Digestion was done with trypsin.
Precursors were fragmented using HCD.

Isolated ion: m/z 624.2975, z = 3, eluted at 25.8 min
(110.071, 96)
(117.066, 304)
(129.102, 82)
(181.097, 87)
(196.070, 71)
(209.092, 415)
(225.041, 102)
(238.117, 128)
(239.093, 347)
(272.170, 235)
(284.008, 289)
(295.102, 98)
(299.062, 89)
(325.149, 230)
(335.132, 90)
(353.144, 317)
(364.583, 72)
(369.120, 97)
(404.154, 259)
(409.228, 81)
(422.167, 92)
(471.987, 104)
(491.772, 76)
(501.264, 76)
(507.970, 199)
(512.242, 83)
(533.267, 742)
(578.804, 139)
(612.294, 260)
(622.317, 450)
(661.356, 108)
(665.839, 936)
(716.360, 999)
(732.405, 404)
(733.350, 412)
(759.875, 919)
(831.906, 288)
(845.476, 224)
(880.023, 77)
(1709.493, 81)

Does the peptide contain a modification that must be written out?
Yes, report cyclisation to pyroglutamate on the N-terminus.

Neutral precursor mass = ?
(m/z − 1.00728) × 3 = 1869.871 Da.

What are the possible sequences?
(pyro)-QPGSSTSSSSHLAKPSSSR
Confidence: 99%

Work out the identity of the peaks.
110.07 -> imm(H), 181.10 -> a2, 209.09 -> b2, 238.12 -> a3, 325.15 -> a4, 335.13 -> b4-18, 353.14 -> b4, 422.17 -> b5-18, 491.77 -> y9^2, 533.27 -> y5, 578.80 -> y11^2, 622.32 -> y12^2, 661.36 -> y6, 665.84 -> y13^2, 716.36 -> y14^2, 732.41 -> y7, 759.88 -> y15^2, 831.91 -> y17^2, 845.48 -> y8

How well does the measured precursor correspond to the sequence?
The error is -5.9 ppm, given a calculated m/z of 624.3012.

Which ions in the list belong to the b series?
b2 and b4.

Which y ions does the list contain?
y5, y6, y7, y8, y9, y11, y12, y13, y14, y15 and y17.

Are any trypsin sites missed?
Count: 0.